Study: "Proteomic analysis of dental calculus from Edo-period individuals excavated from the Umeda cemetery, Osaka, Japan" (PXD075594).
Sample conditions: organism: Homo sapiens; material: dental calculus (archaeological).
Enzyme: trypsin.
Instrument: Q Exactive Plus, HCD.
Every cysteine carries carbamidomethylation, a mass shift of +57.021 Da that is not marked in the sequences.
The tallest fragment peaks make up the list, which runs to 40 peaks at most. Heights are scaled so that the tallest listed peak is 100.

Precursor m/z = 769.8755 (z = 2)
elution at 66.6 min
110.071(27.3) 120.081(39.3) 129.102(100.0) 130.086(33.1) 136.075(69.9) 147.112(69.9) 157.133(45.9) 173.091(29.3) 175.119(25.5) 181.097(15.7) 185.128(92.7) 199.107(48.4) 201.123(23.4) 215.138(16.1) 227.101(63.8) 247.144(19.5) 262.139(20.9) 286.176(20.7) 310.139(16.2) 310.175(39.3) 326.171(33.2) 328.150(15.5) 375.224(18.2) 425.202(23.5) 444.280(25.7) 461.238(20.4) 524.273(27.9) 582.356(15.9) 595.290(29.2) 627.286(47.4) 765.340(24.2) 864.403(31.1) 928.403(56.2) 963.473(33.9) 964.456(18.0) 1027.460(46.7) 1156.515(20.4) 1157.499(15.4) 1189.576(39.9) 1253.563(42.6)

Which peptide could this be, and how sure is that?
IATPEVYNEM(ox)LDK - secure, 99%

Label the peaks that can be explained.
129.102: y1-H2O, 130.086: y1-NH3, 136.075: immonium Y, 147.112: y1, 157.133: a2, 173.091: int. AT, 181.097: int. TP-H2O, 185.128: b2, 199.107: int. TP, 227.101: int. PE, 262.139: y2, 286.176: b3, 310.139: int. TPE-H2O, 326.171: int. PEV, 328.150: int. TPE, 375.224: y3, 595.290: y10-CH4SO 2+, 627.286: y10 2+, 765.340: y6, 864.403: y7-CH4SO, 928.403: y7, 963.473: y8-CH4SO, 1027.460: y8, 1156.515: y9, 1189.576: y10-CH4SO, 1253.563: y10

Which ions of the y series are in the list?
y1, y2, y3, y6, y7, y8, y9 and y10.

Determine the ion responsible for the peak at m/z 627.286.
The peak at m/z 627.286 is the ion y10 2+, which here means the last 10 residues (PEVYNEMLDK), charge 2+.

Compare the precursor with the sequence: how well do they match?
The error is +2.0 ppm, given a calculated m/z of 769.8740.

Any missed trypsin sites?
Missed cleavages: none.